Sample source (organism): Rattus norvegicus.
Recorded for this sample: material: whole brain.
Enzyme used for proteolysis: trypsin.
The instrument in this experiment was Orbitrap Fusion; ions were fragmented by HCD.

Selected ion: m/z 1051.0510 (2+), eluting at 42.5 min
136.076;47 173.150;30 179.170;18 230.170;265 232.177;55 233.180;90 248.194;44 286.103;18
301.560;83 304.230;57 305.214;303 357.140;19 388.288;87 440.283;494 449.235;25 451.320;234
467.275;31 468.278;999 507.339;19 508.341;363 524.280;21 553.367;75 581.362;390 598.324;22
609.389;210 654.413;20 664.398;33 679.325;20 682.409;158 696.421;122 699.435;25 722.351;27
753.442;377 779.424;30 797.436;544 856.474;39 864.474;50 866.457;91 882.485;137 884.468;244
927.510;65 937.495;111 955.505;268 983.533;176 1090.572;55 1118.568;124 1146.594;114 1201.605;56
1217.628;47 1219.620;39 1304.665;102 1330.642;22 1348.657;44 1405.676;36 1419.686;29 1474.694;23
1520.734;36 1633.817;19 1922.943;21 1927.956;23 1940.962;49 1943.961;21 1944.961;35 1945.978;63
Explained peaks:
468.278	b1
797.436	b4
440.283	a1
581.362	b2
753.442	y5
508.341	y2
305.214	intact tag
955.505	b6
884.468	b5
451.320	y1
609.389	y3
983.533	y7
682.409	b3
882.485	y6
1118.568	b7
696.421	y4
1146.594	y8
937.495	b6-H2O
1304.665	y10
866.457	b5-H2O
553.367	a2
927.510	a6
1201.605	b8-H2O
1090.572	a7
864.474	y6-H2O
136.076	immonium Y
1217.628	y9
1348.657	b9
856.474	a5
1219.620	b8
1520.734	y12
1405.676	b10
664.398	b3-H2O
779.424	b4-H2O
1419.686	y11
1474.694	b11-H2O
1330.642	b9-H2O
654.413	a3
1633.817	y13
Hits:
1. (tmtpro)-YLTDSAYTEGSTGK(tmtpro) (confidence 99%)
Molecular formula: C80[13C]14H147N17[15N]4O32
Theoretical neutral mass: 2100.0872 Da
Explained intensity: 84%
Bonds covered: 13 of 13
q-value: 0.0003
Protein: Transient receptor potential cation channel subfamily V member 2 (Trpv2, Q9WUD2)
Precursor neutral mass: 2100.087 Da
Residues whose order the peaks leave open: none